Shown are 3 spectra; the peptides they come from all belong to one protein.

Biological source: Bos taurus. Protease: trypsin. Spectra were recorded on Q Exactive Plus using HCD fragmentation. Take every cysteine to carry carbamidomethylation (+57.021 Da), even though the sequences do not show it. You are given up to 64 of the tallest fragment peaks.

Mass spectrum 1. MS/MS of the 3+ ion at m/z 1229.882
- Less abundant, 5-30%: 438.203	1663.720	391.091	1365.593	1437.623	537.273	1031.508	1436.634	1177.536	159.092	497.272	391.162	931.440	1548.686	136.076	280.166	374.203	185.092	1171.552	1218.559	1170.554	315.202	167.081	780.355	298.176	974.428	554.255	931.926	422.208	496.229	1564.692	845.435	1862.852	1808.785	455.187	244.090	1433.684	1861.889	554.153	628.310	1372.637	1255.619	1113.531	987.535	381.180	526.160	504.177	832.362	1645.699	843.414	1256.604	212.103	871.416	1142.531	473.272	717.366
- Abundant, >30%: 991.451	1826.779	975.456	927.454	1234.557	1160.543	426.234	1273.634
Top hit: ENFIGRQWEICDDYPSLQAMGWPNNEVGSM[Oxidation]K (0.99)
Fragment assignments: 381.18 (y3), 438.20 (y4), 537.27 (y5), 780.36 (y7), 991.45 (y9), 496.23 (y9++), 1177.54 (y10), 1234.56 (y11), 1365.59 (y12), 1436.63 (y13), 1564.69 (y14), 931.44 (y17++), 244.09 (b2), 391.16 (b3), 717.37 (b6), 845.44 (b7), 1031.51 (b8), 1160.54 (b9), 1273.63 (b10), 1433.68 (b11), 1548.69 (b12), 1663.72 (b13), 832.36 (b13++), 1826.78 (b14), 374.20 (y4-CH4SO), 473.27 (y5-CH4SO), 927.45 (y9-CH4SO), 974.43 (y9-NH3), 1113.53 (y10-CH4SO), 1170.55 (y11-CH4SO), 1372.64 (y13-CH4SO), 1142.53 (b9-H2O), 1255.62 (b10-H2O), 1256.60 (b10-NH3), 628.31 (b10-H2O++), 1645.70 (b13-H2O), 1808.79 (b14-H2O), 1218.56 (b20-H2O++), 167.08 (internal PS-H2O), 185.09 (internal PS), 212.10 (internal PN), 280.17 (internal PSL-H2O), 298.18 (internal PSL), 391.09 (internal CDD), 426.23 (internal PSLQ), 455.19 (internal PNNE), 497.27 (internal PSLQA), 504.18 (internal ICDD), 554.15 (internal CDDY), 554.26 (internal PNNEV), 136.08 (imm. Y), 159.09 (imm. W), 1171.55 (y11-CH4SO isotope)

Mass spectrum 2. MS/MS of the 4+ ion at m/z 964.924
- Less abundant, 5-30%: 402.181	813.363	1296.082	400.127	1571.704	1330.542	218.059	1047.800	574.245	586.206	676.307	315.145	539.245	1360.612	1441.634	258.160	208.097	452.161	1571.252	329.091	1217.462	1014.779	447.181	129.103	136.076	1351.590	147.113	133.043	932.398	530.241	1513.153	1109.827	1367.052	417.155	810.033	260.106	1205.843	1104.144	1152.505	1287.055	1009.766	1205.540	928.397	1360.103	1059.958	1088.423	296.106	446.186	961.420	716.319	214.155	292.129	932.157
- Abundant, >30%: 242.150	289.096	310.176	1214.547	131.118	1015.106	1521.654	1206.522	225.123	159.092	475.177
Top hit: IQCGAWVCYQYPGYRGYQYILECDHHGGDYK (0.99)
Fragment assignments: 147.11 (y1), 310.18 (y2), 539.25 (y5), 676.31 (y6), 813.36 (y7), 928.40 (y8), 1088.42 (y9), 1217.46 (y10), 1330.54 (y11), 1214.55 (y20++), 810.03 (y20+++), 1296.08 (y21++), 1360.10 (y22++), 1441.63 (y23++), 961.42 (y23+++), 1521.65 (y24++), 1014.78 (y24+++), 1047.80 (y25+++), 1109.83 (y26+++), 1152.51 (y28+++), 1205.84 (y29+++), 242.15 (b2), 402.18 (b3), 530.24 (b5), 716.32 (b6), 129.10 (y1-H2O), 1205.54 (y20-H2O++), 1287.06 (y21-H2O++), 1351.59 (y22-NH3++), 1513.15 (y24-NH3++), 225.12 (b2-NH3), 214.16 (a2), 218.06 (internal CG), 260.11 (internal VC), 289.10 (internal QC), 292.13 (internal YQ), 315.15 (internal GAW), 417.16 (internal QCGA), 446.19 (internal WVC), 452.16 (internal CYQ), 475.18 (internal CGAW), 133.04 (imm. C(cam)), 136.08 (imm. Y), 159.09 (imm. W), 1015.11 (y24+++ isotope), 1360.61 (y22++ isotope)

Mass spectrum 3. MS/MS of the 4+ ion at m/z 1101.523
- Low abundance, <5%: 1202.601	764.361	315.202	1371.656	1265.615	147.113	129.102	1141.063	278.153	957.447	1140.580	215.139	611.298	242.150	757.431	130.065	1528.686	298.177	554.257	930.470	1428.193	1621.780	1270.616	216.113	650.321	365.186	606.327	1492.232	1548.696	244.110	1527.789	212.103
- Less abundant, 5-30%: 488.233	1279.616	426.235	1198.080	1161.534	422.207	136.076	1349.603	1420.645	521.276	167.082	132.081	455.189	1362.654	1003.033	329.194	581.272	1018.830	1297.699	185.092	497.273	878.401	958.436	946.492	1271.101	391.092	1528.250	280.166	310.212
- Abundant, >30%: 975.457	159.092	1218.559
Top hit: ITIFEKENFIGRQWEICDDYPSLQAMGWPNNEVGSMK (0.99)
Fragment assignments: 147.11 (y1), 278.15 (y2), 365.19 (y3), 422.21 (y4), 521.28 (y5), 650.32 (y6), 764.36 (y7), 878.40 (y8), 975.46 (y9), 488.23 (y9++), 1161.53 (y10), 581.27 (y10++), 1218.56 (y11), 1349.60 (y12), 1420.65 (y13), 1548.70 (y14), 215.14 (b2), 946.49 (b15++), 1003.03 (b16++), 1198.08 (b19++), 1279.62 (b20++), 1371.66 (b22++), 1428.19 (b23++), 1492.23 (b24++), 1018.83 (b25+++), 1621.78 (b27++), 129.10 (y1-H2O), 957.45 (y9-H2O), 958.44 (y9-NH3), 310.21 (b3-H2O), 1271.10 (b20-NH3++), 1362.65 (b22-H2O++), 167.08 (internal PS-H2O), 185.09 (internal PS), 212.10 (internal PN), 216.11 (internal GW-CO), 242.15 (internal LQ), 244.11 (internal GW), 280.17 (internal PSL-H2O), 298.18 (internal PSL), 391.09 (internal CDD), 426.24 (internal PSLQ), 455.19 (internal PNNE), 497.27 (internal PSLQA), 554.26 (internal PNNEV), 136.08 (imm. Y), 159.09 (imm. W)

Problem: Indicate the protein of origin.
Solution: Beta-crystallin A3 (CRYBA1, P11843).

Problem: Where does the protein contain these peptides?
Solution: ITIFEKENFIGRQWEICDDYPSLQAMGWPNNEVGSMK (126-162), ENFIGRQWEICDDYPSLQAMGWPNNEVGSMK (132-162), IQCGAWVCYQYPGYRGYQYILECDHHGGDYK (163-193).

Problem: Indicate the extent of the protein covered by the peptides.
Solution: Of the 215 residues in the protein, the peptides cover 68, or 32%.